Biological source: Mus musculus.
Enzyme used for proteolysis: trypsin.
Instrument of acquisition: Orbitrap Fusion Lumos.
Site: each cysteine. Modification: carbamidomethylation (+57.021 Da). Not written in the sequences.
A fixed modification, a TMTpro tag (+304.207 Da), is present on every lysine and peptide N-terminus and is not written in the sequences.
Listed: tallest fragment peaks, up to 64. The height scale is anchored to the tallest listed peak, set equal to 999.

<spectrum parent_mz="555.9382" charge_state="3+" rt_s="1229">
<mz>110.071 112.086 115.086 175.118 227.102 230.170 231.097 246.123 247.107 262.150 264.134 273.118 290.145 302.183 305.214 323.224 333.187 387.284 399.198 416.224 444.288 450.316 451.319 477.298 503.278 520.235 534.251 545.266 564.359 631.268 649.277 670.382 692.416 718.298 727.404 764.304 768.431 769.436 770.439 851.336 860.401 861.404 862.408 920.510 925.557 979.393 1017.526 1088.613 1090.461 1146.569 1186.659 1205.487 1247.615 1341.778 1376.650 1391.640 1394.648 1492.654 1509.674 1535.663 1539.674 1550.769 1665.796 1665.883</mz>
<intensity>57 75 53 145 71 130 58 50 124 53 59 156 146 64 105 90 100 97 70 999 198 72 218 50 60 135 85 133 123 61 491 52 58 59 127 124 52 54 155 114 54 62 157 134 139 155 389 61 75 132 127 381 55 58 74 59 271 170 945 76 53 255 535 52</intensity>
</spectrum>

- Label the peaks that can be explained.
  precursor 1665.796, y5 649.277, b7 1017.526, y11 1205.487, y2-17 273.118, y9 979.393, y2 290.145, y4 520.235, b8 1146.569, b4-17 727.404, y6 764.304, y7 851.336, tag ion 305.214, imm. R-17 112.086, b10 1376.650, y5-18 631.268, b9 1247.615, b3-17 670.382

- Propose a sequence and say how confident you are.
  RPEGASN[Deamidated]ETERD (very strong)

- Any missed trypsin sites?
  1, after R11.

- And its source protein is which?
  Peroxisomal membrane protein PEX14 (Pex14, Q9R0A0), residues 365 to 376.